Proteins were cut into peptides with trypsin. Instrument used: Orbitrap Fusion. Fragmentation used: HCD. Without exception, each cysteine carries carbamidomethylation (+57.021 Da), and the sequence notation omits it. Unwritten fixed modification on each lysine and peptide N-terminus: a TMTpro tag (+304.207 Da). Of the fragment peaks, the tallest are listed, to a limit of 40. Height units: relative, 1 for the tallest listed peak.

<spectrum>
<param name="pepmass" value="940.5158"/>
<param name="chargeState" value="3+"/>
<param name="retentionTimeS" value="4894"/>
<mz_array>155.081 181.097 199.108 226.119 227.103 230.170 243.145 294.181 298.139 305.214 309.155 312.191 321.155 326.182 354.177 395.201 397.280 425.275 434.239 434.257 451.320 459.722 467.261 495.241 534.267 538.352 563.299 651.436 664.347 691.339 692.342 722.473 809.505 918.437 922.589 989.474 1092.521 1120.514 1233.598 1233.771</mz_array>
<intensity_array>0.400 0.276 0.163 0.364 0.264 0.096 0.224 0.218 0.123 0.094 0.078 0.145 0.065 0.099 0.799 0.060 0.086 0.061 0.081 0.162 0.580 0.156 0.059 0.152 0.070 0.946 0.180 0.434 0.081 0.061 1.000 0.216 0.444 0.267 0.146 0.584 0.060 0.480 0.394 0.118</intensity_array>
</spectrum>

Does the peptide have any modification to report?
No, there is none to report.

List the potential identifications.
EEEPEAMLPGAQPTLISAISK (firm)

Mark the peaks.
692.34: b3
538.35: y2
354.18: int PGAQ
989.47: b6
451.32: y1
1120.51: b7
809.51: y5
651.44: y3
155.08: int PG
1233.60: b8
226.12: int QP
181.10: int PT-H2O
918.44: b5
227.10: int EP
294.18: int PTL-H2O
722.47: y4
563.30: b2
199.11: int PT
434.26: b1
922.59: y6
312.19: int PTL
298.14: int PEA
1233.77: y9
305.21: cleaved tag
664.35: a3
425.28: int PTLI
1092.52: a7

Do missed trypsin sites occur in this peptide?
No missed sites.

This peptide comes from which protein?
Fatty acid synthase (Fasn, P12785), residues 1852 to 1872.

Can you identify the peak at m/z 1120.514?
What appears at m/z 1120.514 is b7, namely the first 7 residues (EEEPEAM), charge 1+.

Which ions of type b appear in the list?
b1, b2, b3, b5, b6, b7 and b8.